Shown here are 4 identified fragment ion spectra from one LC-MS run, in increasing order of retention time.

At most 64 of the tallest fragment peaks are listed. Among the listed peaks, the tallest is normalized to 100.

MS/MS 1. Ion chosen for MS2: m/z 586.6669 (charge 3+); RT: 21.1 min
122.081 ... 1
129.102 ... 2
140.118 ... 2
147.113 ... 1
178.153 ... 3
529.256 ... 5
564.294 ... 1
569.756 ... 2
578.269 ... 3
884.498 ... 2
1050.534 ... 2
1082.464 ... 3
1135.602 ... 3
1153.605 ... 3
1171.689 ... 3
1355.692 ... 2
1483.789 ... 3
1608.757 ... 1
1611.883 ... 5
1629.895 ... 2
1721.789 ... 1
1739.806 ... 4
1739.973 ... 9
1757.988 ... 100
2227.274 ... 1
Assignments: y1-18 (129.102), y1 (147.113), b10(2+) (564.294), b8 (884.498), b12 (1355.692), b13 (1483.789), b14 (1611.883), y14 (1629.895), parent (1757.988)
Suggested sequence: KRAKEAAEQDVEKKK (confidence 0.90)
Modified residues: none
Share of listed intensity explained: 71%
Protein match: Large ribosomal subunit protein eL13 (RPL13, P26373)
Position in protein: 197-211

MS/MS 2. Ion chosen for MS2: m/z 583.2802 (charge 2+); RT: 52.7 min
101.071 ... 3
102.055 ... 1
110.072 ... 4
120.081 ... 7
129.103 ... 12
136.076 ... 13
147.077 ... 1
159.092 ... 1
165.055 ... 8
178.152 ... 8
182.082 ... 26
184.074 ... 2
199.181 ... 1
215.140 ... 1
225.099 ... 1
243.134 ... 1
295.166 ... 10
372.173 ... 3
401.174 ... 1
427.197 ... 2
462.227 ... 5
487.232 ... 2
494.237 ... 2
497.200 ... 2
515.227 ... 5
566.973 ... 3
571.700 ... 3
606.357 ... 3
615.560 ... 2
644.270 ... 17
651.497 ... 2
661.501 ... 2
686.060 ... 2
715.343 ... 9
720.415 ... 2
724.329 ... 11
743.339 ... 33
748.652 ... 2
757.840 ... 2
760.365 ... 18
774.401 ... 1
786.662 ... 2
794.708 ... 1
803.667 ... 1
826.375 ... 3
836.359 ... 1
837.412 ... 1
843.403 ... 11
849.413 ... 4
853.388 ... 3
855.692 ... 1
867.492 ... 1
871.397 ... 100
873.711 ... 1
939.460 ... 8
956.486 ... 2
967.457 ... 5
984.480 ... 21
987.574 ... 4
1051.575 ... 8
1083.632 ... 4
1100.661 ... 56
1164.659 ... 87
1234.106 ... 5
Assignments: imm. Q (101.071), imm. E (102.055), imm. H (110.072), imm. F (120.081), imm. Y (136.076), y1 (182.082), y2 (295.166), b6(2+) (372.173), b7-18(2+) (427.197), a4 (487.232), int. HEVQ (494.237), int. TEHE (497.200), b4 (515.227), b5 (644.270), a6 (715.343), b6 (743.339), a7 (843.403), b7-18 (853.388), b7 (871.397), a8 (956.486), b8-17 (967.457), b8 (984.480)
Suggested sequence: FTEHEVQIY (confidence 0.90)
Modified residues: none
Share of listed intensity explained: 49%
Protein match: Ribosomal protein S6 kinase alpha-5 (RPS6KA5, O75582)
Position in protein: 149-157

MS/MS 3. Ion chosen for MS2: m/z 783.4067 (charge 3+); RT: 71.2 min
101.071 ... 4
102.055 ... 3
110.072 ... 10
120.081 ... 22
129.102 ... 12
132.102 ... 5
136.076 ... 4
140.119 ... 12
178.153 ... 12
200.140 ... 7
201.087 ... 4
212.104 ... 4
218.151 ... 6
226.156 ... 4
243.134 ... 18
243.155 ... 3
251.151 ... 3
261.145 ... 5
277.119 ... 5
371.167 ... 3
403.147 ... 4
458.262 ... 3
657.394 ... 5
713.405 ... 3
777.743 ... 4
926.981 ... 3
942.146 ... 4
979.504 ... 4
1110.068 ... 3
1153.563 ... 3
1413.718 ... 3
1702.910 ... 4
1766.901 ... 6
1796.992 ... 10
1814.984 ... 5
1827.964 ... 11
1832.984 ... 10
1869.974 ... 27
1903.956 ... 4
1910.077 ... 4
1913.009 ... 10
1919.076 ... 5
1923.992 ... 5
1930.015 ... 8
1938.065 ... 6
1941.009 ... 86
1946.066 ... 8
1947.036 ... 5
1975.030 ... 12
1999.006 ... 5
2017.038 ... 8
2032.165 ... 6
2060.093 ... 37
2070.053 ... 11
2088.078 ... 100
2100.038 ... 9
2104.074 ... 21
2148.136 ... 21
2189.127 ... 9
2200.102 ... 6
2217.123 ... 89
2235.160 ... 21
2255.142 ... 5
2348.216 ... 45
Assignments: imm. Q (101.071), imm. E (102.055), imm. F (120.081), y1 (132.102), b2 (201.087), y2-18 (243.134), y2 (261.145), int. FE (277.119), b4 (403.147), b17-17(2+) (926.981), y16-18 (1814.984), y16 (1832.984), b17 (1869.974), a18 (1913.009), b18-17 (1923.992), b18 (1941.009), y17 (1946.066), a19 (2060.093), b19-18 (2070.053), b19 (2088.078), y19 (2148.136), a20 (2189.127), b20-17 (2200.102), b20 (2217.123), y20 (2235.160), parent (2348.216)
Suggested sequence: (ac)-ASSDIQVKELEKRASGQAFEL (confidence 0.90)
Modified residues: acetylation on the N-terminus
Share of listed intensity explained: 70%
Protein match: Stathmin (STMN1, P16949)
Position in protein: 2-22

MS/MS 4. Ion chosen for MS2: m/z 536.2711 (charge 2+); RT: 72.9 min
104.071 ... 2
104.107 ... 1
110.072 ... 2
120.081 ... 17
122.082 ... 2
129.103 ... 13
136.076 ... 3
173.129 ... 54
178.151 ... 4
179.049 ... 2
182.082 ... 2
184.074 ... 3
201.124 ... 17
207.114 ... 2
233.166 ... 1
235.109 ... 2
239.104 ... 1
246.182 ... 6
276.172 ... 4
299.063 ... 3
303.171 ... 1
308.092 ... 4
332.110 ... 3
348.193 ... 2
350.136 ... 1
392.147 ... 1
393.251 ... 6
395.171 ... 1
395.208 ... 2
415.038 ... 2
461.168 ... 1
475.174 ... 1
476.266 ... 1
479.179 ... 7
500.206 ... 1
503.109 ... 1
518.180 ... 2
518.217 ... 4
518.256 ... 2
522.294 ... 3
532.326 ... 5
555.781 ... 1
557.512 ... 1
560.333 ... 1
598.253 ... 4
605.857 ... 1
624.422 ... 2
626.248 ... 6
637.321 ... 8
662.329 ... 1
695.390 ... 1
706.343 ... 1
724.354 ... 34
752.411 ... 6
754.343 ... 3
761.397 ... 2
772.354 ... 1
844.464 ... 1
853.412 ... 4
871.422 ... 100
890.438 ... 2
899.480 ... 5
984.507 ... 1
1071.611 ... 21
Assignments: imm. F (120.081), a2 (173.129), b2 (201.124), int. FS-28 (207.114), int. FS (235.109), y2 (246.182), int. FK (276.172), int. SDE (332.110), b3 (348.193), int. FSD (350.136), int. DEF (392.147), y3 (393.251), int. FSDE (479.179), y4 (522.294), y5 (637.321), y6-18 (706.343), y6 (724.354), y7-18 (853.412), y7 (871.422), y8 (984.507)
Suggested sequence: SLFSDEFKV (confidence 0.99)
Modified residues: none
Share of listed intensity explained: 68%
Protein match: Disintegrin and metalloproteinase domain-containing protein 10 (ADAM10, O14672)
Position in protein: 80-88

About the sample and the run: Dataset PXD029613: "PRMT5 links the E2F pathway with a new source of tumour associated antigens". Source organism: Homo sapiens. Sample conditions: strain: HCT116; material: colon cancer cells. Enzyme: none (no digestion step). Measured on Orbitrap Fusion Lumos.